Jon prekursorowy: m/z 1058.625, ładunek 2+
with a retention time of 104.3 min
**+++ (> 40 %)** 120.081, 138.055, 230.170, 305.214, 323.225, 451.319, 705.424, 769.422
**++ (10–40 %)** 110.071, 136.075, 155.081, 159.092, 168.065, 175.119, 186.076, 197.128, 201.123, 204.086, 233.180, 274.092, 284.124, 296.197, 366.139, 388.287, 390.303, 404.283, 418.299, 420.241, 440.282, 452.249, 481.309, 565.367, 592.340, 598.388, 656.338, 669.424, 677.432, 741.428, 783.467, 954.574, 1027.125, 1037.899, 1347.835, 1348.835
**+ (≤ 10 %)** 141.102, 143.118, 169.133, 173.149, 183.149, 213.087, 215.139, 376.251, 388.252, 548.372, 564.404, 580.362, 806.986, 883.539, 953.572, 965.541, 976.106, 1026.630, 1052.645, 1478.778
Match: [+304.2071]-M[+15.9949]FGIPVVVAVNAFK[+304.2071]
Reliability: firm
Mods: a TMTpro tag on the N-terminus, oxidation on M1 and a TMTpro tag on K14 | Monoisotopic mass: 2115.2411 Da | Explained intensity: 45% | Bonds covered: 10 of 13 | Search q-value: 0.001 | Neutral mass: 2115.235 Da
Fragment matches:
- 120.081: imm(F)
- 296.197: internal PVV
- 305.214: cleaved tag
- 451.319: y_1
- 452.249: b_1
- 565.367: internal PVVVAV
- 592.340: b_3-CH4SO
- 598.388: y_2
- 656.338: b_3
- 669.424: y_3
- 705.424: b_4-CH4SO
- 741.428: a_4
- 769.422: b_4
- 783.467: y_4
- 953.572: y_6
- 965.541: b_6
- 1026.630: p-CH4SO(2+)
- 1052.645: y_7
- 1347.835: y_10
- 1348.835: y_10 M+1

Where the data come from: Source organism: Homo sapiens. Protein cleavage by trypsin. Acquisition details: instrument Orbitrap Exploris 480, fragmentation HCD.